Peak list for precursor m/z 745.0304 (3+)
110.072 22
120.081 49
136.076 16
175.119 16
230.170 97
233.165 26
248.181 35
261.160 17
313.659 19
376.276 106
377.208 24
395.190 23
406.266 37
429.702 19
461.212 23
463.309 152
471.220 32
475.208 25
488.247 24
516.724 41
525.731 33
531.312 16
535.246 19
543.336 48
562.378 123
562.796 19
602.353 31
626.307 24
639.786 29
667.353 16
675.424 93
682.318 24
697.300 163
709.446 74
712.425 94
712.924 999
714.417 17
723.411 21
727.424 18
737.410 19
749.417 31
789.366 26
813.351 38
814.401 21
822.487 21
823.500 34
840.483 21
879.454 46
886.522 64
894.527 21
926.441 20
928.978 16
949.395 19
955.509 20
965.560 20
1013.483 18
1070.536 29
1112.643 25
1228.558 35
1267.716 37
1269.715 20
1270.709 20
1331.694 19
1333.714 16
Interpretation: (+229.16)-SHGDYC(+57.02)TLDDMFVSK(+229.16) - near certain, 99%
Calculated monoisotopic mass: 2232.0597 Da
Explained intensity: 33%
Backbone bonds with an ion: 11 of 14
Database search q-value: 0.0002
Observed mass: 2232.069 Da
Order not shown by the fragments: S1-D4
Peak identities:
110.07,Imm-H
120.08,Imm-F
136.08,Imm-Y
230.17,whole tag
313.66,b4++
376.28,y1
395.19,b5++
463.31,y2
475.21,b6++
516.72,b7-H2O++
525.73,b7++
562.38,y3
626.31,b4
639.79,b9++
697.30,b10++
709.45,y4
789.37,b5
840.48,y5
949.40,b6
955.51,y6
1070.54,y7

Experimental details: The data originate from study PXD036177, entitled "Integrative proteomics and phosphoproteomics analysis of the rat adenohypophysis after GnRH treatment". Organism of origin: Rattus norvegicus. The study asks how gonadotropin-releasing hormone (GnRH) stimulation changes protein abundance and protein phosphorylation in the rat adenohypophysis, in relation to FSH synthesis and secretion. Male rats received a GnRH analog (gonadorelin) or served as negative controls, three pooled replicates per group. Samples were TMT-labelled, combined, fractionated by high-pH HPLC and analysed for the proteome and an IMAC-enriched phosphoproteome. Sample details: material: adenohypophysis; multiplexed conditions: negative control and GnRH (gonadorelin) treated. Digestion of the proteins employed trypsin. Instrument = Q Exactive HF; fragmentation = HCD.